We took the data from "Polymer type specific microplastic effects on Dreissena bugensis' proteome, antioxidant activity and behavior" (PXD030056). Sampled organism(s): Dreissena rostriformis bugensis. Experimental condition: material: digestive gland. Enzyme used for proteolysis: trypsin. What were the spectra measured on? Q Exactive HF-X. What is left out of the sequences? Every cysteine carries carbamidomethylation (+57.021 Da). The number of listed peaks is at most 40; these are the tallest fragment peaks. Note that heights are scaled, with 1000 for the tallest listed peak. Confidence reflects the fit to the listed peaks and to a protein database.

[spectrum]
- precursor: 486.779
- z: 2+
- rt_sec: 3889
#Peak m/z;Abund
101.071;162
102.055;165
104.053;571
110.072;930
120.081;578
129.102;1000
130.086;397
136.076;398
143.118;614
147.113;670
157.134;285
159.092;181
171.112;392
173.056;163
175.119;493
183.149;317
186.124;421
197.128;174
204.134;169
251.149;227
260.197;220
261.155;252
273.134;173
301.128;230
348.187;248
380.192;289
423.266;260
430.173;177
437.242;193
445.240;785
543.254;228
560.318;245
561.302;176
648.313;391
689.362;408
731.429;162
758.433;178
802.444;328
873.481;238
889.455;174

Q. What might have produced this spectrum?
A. VAIEHYLK [99%]

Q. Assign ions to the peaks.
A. y1-H2O 129.102, imm. H 110.072, y1 147.113, a2 143.118, y5 689.362, imm. Y 136.076, y1-NH3 130.086, b2 171.112, y6 802.444, int IEH 380.192, y4 560.318, y7 873.481, int IEHY 543.254, y2 260.197, y7^2 437.242, int EHY 430.173, imm. E 102.055

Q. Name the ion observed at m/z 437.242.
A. The peak at m/z 437.242 is the ion y7^2, which here means the last 7 residues (AIEHYLK), charge 2+.

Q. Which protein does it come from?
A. Arginine kinase (DPMN_086967, A0A9D4KTA2, Dreissena polymorpha), residues 285 to 292.